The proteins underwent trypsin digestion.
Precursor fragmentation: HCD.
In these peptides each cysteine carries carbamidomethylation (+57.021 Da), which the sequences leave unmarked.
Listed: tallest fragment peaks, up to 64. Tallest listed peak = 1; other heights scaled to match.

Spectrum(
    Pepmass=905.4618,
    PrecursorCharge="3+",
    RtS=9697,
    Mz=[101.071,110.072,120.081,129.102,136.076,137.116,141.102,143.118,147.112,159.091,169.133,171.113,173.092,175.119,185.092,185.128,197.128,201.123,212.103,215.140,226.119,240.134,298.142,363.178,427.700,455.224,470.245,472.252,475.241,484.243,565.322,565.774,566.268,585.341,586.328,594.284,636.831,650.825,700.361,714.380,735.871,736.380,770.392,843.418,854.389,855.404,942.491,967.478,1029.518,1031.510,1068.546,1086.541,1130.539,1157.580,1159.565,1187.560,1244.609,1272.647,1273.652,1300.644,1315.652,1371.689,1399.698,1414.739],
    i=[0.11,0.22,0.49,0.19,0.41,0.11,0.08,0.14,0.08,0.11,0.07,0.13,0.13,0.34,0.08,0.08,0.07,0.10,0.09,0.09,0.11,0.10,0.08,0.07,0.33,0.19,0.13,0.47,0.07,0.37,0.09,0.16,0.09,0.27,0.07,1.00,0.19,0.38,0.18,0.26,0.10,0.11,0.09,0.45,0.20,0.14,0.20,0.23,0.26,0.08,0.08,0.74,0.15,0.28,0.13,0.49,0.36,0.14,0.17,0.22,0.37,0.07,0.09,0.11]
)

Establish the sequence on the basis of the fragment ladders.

Charge 3+ and m/z 905.4618 put the neutral mass of the precursor at 2713.364 Da.

From a start of water plus a proton (19.018), the y ions read from the C-terminal end:
y1 175.119: +156.101 = R
y? 472.252: +297.133 = a gap (residues unknown)
y? 585.341: +113.089 = L/I
y? 714.380: +129.039 = E
y? 843.418: +129.038 = E
y? 942.491: +99.073 = V
y? 1029.518: +87.027 = S
y? 1086.541: +57.023 = G
y? 1157.580: +71.039 = A
y? 1244.609: +87.029 = S
y? 1315.652: +71.043 = A
Going from the last y ion to the whole peptide (MH+): 1398.72 = a gap (residues unknown)

b series, read from the N-terminus, starting from a proton (1.007):
b? 565.322: +564.315 = a gap (residues unknown)
b? 854.389: +289.067 = a mass that would fit C(+57.02) + E
b? 967.478: +113.089 = L/I
b? 1130.539: +163.061 = Y
b? 1187.560: +57.021 = G
b? 1300.644: +113.084 = L/I
b? 1399.698: +99.054 = V

Putting the steps together: [564.315][289.067]LYGLVASAGSVEEL[297.133]R. This is not a full sequence. Each L may be isoleucine.

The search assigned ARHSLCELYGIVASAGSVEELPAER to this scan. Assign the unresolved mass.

564.315 Da is ARHSL, whose residues add up to 564.313.
289.067 Da is C[+57.0215]E, whose residues add up to 289.073.
297.133 Da is PAE, whose residues add up to 297.132.
Peptide mass: 2713.349 Da (calculated).

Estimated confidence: near certain, 99%
Peak identities:
ion	m/z
Imm-H	110.072
Imm-Y	136.076
int. GI-28	143.118
int. GI	171.113
y1	175.119
int. SL	201.123
int. PAE	298.142
b6^2	363.178
b7^2	427.700
y4-17	455.224
y4	472.252
b8-18^2	475.241
b8^2	484.243
b5	565.322
b9^2	565.774
y5	585.341
b10^2	594.284
b11^2	650.825
b12^2	700.361
y6	714.380
b13^2	735.871
b13^2 isotope	736.380
b14-18^2	770.392
y7	843.418
b7	854.389
y8	942.491
b8	967.478
y9	1029.518
y10-18	1068.546
y10	1086.541
b9	1130.539
y11	1157.580
a10	1159.565
b10	1187.560
y12	1244.609
a11	1272.647
a11 isotope	1273.652
b11	1300.644
y13	1315.652
b12	1399.698